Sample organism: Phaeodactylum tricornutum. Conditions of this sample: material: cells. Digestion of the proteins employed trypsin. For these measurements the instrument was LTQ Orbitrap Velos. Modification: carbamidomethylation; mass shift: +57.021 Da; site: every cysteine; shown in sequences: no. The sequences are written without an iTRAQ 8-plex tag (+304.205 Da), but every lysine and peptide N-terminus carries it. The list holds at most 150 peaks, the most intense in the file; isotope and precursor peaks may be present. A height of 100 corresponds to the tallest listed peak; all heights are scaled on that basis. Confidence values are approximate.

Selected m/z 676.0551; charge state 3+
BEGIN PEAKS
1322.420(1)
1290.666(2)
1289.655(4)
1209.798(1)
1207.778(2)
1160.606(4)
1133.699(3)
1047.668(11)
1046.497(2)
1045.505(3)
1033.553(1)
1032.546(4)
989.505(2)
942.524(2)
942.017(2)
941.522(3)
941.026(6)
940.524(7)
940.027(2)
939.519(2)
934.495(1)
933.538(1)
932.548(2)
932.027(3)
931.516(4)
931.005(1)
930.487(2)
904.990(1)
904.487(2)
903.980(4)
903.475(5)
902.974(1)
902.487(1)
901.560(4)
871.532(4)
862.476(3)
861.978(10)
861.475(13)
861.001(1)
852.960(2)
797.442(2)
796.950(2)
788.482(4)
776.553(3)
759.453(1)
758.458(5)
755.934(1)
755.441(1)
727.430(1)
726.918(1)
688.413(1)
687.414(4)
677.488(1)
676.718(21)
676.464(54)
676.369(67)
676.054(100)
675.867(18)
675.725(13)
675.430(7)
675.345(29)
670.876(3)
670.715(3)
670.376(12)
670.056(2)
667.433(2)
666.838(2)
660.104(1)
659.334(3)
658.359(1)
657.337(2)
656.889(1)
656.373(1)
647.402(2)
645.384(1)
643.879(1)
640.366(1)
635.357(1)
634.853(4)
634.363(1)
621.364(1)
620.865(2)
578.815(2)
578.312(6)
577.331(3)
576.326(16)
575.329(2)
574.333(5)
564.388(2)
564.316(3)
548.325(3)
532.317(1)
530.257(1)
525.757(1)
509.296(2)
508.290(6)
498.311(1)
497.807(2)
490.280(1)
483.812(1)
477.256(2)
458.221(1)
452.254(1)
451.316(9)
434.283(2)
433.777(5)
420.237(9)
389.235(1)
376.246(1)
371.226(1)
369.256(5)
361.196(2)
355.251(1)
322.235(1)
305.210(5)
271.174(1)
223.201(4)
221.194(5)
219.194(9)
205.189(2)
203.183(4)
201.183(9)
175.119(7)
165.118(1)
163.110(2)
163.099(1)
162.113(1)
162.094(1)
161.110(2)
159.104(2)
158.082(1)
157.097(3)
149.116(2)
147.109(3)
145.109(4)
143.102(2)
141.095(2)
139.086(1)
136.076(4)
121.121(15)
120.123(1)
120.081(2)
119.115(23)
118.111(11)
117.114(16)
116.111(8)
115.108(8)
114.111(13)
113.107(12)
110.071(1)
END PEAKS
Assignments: [(175.119, "y1"), (574.333, "y5"), (687.414, "y6"), (758.458, "y7"), (871.532, "y8"), (1160.606, "y10"), (1289.655, "y11"), (369.256, "b1++"), (433.777, "b2++"), (578.312, "b4++"), (634.853, "b5++"), (670.376, "b6++"), (726.918, "b7++"), (755.441, "b8++"), (271.174, "y2-NH3"), (796.950, "b9-H2O++"), (797.442, "b9-NH3++"), (861.475, "b10-NH3++"), (670.056, "prec-H2O+++"), (676.054, "prec+++"), (305.210, "cleaved tag"), (113.107, "reporter"), (114.111, "reporter"), (115.108, "reporter"), (116.111, "reporter"), (117.114, "reporter"), (118.111, "reporter"), (119.115, "reporter"), (121.121, "reporter"), (434.283, "b2++ 13C"), (578.815, "b4++ 13C"), (635.357, "b5++ 13C"), (670.876, "b6++ 13C"), (688.413, "y6 13C"), (861.978, "b10-NH3++ 13C"), (862.476, "b10-NH3++ 13C2"), (1290.666, "y11 13C")]
First choice: KEQ(+0.98)CLALGTQLR
Estimated confidence: very high
Theoretical neutral mass: 2025.1502 Da | Explained intensity: 40% | Bond coverage: 8 of 11 | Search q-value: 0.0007